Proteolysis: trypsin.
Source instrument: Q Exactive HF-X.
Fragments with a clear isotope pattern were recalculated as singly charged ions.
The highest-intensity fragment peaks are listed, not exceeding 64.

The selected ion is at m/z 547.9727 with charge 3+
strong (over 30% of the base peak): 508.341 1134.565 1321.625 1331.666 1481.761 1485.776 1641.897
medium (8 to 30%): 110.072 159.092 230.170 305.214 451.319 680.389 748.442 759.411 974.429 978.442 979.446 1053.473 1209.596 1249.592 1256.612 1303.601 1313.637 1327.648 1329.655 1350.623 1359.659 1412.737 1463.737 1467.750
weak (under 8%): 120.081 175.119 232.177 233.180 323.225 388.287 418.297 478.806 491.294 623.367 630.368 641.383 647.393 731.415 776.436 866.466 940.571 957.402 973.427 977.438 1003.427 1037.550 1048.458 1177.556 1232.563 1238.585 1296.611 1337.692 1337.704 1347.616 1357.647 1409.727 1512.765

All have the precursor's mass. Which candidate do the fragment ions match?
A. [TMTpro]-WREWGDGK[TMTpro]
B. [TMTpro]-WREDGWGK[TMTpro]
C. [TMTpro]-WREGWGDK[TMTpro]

Choice A ([TMTpro]-WREWGDGK[TMTpro]). Ion types: b and y; matched: 9 for A, 7 for B and 6 for C.

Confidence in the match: 99%
Matched peaks: 159.092 (immonium W); 305.214 (cleaved tag); 451.319 (y1); 491.294 (b1); 508.341 (y2); 623.367 (y3); 630.368 (b2-NH3); 647.393 (b2); 680.389 (y4); 748.442 (a3); 759.411 (b3-NH3); 776.436 (b3); 866.466 (y5); 1134.565 (b6); 1641.897 (p)